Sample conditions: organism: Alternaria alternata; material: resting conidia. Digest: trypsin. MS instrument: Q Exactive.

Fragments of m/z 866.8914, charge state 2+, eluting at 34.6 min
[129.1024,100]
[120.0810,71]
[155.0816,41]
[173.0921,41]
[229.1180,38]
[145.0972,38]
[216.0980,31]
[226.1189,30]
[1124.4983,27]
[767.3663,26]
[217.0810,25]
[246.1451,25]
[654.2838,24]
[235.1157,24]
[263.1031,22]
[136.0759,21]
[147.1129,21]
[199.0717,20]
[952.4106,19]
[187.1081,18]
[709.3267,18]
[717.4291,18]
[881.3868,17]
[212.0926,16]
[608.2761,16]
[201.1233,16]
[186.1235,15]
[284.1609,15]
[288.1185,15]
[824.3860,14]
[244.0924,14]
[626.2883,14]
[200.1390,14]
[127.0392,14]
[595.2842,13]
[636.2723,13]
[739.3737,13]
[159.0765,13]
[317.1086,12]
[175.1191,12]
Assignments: 246.1451 y2 +NL | 173.0921 b2 +AT | 654.2838 b7 | 767.3663 b8 +L | 824.3860 b9 +G | 1124.4983 b12 +GQD | 229.1180 y2-NH3 | 155.0816 b2-H2O | 226.1189 b3-H2O | 636.2723 b7-H2O | 145.0972 a2 | 626.2883 a7 | 739.3737 a8 | 199.0717 int DT-H2O | 216.0980 int TN | 217.0810 int DT | 244.0924 int QD | 263.1031 int DF | 120.0810 immonium F
Best match: ATAGDTHLGGQDFDTNL, fairly confident, 90%
Modified residues: none; Chemical formula: C72H109N21O29; Calculated mass: 1731.7700 Da; Bonds covered: 6 of 16; Observed mass: 1731.768 Da; Peptide ends: one end was not made by the enzyme; Order not fixed by the main ion series: A1-T2, A3-H7, G10-D12, F13-T15, N16-L17